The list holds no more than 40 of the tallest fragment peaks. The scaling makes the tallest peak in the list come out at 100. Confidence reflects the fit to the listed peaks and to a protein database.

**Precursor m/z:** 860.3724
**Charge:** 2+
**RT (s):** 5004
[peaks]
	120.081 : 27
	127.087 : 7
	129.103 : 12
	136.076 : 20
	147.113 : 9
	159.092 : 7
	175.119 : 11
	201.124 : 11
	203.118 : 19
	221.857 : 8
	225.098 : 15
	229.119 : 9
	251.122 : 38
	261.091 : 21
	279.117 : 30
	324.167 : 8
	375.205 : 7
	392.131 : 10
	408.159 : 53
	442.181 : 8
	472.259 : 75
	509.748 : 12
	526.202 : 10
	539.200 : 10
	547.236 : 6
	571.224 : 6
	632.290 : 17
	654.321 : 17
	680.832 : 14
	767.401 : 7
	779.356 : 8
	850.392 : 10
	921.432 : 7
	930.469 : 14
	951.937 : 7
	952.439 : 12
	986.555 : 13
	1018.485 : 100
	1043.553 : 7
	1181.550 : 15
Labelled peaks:
147.113 → y1 +K
375.205 → y3 +PM
472.259 → y4 +P
632.290 → y5 +C[Carbamidomethyl]
779.356 → y6 +F
850.392 → y7 +A
921.432 → y8 +A
1018.485 → y9 +P
509.748 → y9++
1181.550 → y10 +Y
279.117 → b2 +FM
408.159 → b3 +E
539.200 → b4 +M
129.103 → y1-H2O
251.122 → a2
261.091 → int ME
392.131 → int MEM
547.236 → int PAAFC[Carbamidomethyl]
120.081 → immonium F
136.076 → immonium Y
Candidates, best first: {"FMEMYPAAFC[Carbamidomethyl]PPMK": "99%"}
Calculated mass: 1718.7329 Da
Protein: SLIT-ROBO Rho GTPase-activating protein 1 (SRGAP1, Q7Z6B7)
Position in protein: 318-331
Species: Homo sapiens
Measured neutral mass: 1718.730 Da

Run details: The analysed material came from Homo sapiens. Sample conditions: material: bladder tissue; method: LC-MS/MS, Q Exactive HF. The digestion used trypsin. The data were collected using HCD fragmentation.